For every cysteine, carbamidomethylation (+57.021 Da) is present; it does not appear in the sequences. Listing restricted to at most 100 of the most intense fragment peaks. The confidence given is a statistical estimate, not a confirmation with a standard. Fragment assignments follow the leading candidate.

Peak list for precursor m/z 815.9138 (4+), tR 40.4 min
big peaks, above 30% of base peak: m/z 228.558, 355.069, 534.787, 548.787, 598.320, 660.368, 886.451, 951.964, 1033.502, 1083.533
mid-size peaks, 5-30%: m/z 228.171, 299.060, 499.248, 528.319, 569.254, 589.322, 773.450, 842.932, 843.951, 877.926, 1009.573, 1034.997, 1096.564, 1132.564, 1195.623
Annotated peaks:
589.322  y5
660.368  y6 +A
773.450  y7 +I
1009.573  y9 +HV
842.932  y15²⁺
886.451  y16²⁺ +S
951.964  y17²⁺ +M
1033.502  y18²⁺ +Y
1132.564  y20²⁺ +VV
228.171  b2 +VK
528.319  b5 +DGK
499.248  b9²⁺
1096.564  b10 +V
548.787  b10²⁺
1195.623  b11 +V
598.320  b11²⁺
877.926  y16-NH3²⁺
569.254  int. PQDEV
Sequences that fit:
1) VKDGKPQDEVVYMSAMEESKHVIAQSNIK (very likely, 90%)
PTMs: none
Chemical formula: C140H230N38O47S2
Share of listed intensity explained: 73%

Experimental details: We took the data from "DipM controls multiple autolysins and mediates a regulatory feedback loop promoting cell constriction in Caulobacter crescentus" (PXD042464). Sample from Caulobacter vibrioides. The peptides come from proteins digested with trypsin. Data were collected with HCD fragmentation on Q Exactive Plus.